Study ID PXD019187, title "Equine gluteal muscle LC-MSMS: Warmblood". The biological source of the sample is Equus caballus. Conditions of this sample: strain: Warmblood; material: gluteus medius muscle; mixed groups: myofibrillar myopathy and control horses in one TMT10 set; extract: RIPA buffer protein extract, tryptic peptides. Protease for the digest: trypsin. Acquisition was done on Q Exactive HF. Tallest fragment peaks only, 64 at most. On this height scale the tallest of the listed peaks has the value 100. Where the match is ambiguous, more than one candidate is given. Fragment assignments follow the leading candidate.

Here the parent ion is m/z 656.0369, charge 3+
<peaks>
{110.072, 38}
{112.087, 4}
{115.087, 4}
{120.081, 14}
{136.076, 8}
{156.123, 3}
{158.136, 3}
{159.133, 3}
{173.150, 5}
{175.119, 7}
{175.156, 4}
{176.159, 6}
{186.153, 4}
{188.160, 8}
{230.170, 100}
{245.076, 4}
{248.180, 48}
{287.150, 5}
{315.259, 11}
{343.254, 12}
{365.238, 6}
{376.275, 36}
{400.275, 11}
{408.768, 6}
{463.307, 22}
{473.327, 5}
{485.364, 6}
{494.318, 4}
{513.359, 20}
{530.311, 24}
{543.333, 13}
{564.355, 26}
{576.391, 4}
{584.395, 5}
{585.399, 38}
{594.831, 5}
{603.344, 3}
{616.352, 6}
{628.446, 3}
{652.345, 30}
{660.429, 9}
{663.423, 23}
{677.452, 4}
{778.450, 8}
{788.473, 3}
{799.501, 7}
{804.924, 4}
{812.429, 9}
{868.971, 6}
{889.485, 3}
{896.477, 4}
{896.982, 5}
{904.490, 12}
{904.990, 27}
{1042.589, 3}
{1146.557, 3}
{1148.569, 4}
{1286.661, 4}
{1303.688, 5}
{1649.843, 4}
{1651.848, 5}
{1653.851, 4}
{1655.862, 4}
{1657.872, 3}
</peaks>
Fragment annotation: R-NH3 immonium 112.087, F immonium 120.081, intact tag 230.170, DE internal 245.076, a1 315.259, b1 343.254, y1 376.275, b2 400.275, b5²⁺ 408.768, y2 463.307, a3 485.364, b3 513.359, b7²⁺ 530.311, y3 564.355, b8²⁺ 594.831, b9²⁺ 652.345, b4 660.429, y4 663.423, y5 778.450, b5-NH3 799.501, y12²⁺ 812.429, y6-H2O 889.485, b7-NH3 1042.589, b9-NH3 1286.661, b9 1303.688
Putative peptide: (+229.16)-IGIFRQDEDVTSK(+229.16) [secure, 99%]
Elemental formula: C81[13C]8H146N20[15N]2O27
Mass error: -2.4 ppm
Bonds covered: 11 of 12
Taxon: Equus caballus
Residues the ladder does not order: Q6-D7